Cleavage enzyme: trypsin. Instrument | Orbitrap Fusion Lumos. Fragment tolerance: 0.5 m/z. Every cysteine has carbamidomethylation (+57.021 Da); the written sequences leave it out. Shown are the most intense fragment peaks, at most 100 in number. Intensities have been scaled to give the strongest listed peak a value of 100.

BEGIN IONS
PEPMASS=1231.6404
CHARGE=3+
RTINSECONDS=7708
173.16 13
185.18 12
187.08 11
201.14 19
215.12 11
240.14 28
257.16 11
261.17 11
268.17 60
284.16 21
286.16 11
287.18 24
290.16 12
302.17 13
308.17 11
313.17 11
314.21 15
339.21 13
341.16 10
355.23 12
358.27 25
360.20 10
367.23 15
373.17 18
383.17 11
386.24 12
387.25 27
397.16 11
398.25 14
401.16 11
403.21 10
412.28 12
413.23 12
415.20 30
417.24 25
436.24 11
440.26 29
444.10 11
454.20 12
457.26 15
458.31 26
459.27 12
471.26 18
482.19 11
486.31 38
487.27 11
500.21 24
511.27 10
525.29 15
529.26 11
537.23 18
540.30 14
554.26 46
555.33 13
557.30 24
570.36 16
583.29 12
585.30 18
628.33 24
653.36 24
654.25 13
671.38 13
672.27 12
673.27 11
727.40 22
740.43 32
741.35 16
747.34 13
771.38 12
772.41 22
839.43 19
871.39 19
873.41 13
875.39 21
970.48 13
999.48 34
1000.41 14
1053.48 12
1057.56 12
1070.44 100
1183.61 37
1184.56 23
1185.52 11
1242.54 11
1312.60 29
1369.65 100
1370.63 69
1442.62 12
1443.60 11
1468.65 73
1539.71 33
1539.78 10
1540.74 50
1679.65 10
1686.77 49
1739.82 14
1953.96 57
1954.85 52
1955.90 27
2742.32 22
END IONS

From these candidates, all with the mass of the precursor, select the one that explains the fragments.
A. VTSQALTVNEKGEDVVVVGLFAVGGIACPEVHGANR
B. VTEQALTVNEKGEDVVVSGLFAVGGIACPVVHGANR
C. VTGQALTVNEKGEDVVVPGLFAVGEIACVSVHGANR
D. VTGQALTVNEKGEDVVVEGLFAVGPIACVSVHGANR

Candidate C. Matched fragment ions of the b and y series: 8 for A, 11 for B, 24 for C and 20 for D.

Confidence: 0.99
Interpreted peaks: y3 360.20, y4 417.24, y5 554.26, y6 653.36, y7 740.43, y8 839.43, y9 999.48, y9^2 500.21, y10 1070.44, y11 1183.61, y12 1312.60, y13 1369.65, y14 1468.65, y15 1539.71, y16 1686.77, y19 1953.96, b2 201.14, b4 386.24, b5 457.26, b6 570.36, b7 671.38, b14 1442.62, b15^2 771.38, b17 1739.82, y5-17 537.23, y10-17 1053.48, b3-18 240.14, b5-17 440.26, a2 173.16, y5 iso1 555.33, y6 iso1 654.25, y7 iso1 741.35, y9 iso1 1000.41, y11 iso1 1184.56, y13 iso1 1370.63, b14 iso1 1443.60, y19 iso1 1954.85